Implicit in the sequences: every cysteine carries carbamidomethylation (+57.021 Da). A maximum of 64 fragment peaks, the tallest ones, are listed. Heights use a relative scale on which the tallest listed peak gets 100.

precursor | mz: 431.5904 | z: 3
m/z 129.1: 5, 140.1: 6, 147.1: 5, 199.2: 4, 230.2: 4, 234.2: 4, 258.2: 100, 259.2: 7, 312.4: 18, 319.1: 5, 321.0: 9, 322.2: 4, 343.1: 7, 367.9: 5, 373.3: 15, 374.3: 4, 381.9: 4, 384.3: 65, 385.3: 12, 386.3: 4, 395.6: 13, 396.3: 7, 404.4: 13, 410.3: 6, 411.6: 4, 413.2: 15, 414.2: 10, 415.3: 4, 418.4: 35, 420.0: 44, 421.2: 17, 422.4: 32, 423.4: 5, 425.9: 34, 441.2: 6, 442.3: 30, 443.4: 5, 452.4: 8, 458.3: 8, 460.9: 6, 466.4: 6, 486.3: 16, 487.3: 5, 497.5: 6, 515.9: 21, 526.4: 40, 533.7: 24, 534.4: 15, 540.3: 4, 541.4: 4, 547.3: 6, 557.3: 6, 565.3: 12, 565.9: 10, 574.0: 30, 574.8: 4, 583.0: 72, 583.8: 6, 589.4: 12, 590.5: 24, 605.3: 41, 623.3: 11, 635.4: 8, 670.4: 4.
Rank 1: KLTDVLHLPEK
Estimated confidence: 99%
Molecular formula: C59H101N15O17 | Calculated mass: 1291.7500 Da | Neutral mass: 1291.749 Da | Order not fixed by the main ion series: P9-E10
Peak assignments: 147.1 [y1]; 312.4 [y5²⁺]; 343.1 [b3]; 373.3 [y3]; 374.3 [y3 M+1]; 404.4 [b7²⁺]; 418.4 [y7²⁺]; 425.9 [parent-H2O³⁺]; 441.2 [b4-NH3]; 458.3 [b4]; 460.9 [b8²⁺]; 486.3 [y4]; 487.3 [y4 M+1]; 526.4 [y9²⁺]; 557.3 [b5]; 574.0 [b10²⁺ or y10-H2O²⁺]; 583.0 [y10²⁺]; 623.3 [y5]; 670.4 [b6]

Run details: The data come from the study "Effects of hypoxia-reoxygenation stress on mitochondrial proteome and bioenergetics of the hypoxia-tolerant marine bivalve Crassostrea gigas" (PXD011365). Material from Magallana gigas was analysed. Recorded for this sample: material: gill mitochondria; extract: phosphoprotein-enriched mitochondrial proteins. Protein digestion was performed with trypsin. Fragment m/z values are accurate only to about 0.5.